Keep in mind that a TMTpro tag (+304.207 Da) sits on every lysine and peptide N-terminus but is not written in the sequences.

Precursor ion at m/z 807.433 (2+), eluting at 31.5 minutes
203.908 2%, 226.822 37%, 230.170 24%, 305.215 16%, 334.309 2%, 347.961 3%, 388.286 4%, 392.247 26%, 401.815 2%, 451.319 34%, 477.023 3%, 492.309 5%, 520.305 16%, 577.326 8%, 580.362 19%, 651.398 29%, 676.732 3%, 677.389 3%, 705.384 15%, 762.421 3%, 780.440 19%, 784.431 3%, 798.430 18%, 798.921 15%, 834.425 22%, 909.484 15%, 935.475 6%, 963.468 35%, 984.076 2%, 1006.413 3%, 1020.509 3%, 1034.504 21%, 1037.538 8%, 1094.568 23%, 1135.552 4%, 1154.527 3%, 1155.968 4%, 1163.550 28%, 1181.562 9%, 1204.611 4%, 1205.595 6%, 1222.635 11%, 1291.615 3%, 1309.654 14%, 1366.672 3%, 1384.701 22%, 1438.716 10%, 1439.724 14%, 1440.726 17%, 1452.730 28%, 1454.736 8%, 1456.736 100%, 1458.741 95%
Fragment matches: 451.319 [y1], 580.362 [y2], 651.398 [y3], 780.440 [y4], 909.484 [y5], 1037.538 [y6], 1094.568 [y7], 392.247 [b1], 520.305 [b2], 577.326 [b3], 705.384 [b4], 834.425 [b5], 963.468 [b6], 1034.504 [b7], 1163.550 [b8], 1020.509 [y6-NH3], 1204.611 [y8-H2O], 1205.595 [y8-NH3], 492.309 [a2], 677.389 [a4], 935.475 [a6], 1135.552 [a8], 798.430 [precursor-H2O(2+)], 798.921 [precursor-NH3(2+)], 305.215 [intact tag]
Candidates:
1. SQGQEEAEK, 99%
Modified residues: only the fixed ones
Elemental formula: C55[13C]14H114N14[15N]4O25
Calculated mass: 1612.8554 Da
Bonds covered: 8 of 8
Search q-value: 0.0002
Precursor neutral mass: 1612.851 Da
Residues the ladder does not order: none

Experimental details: Protein digestion was performed with trypsin. Instrument used: Orbitrap Fusion Lumos.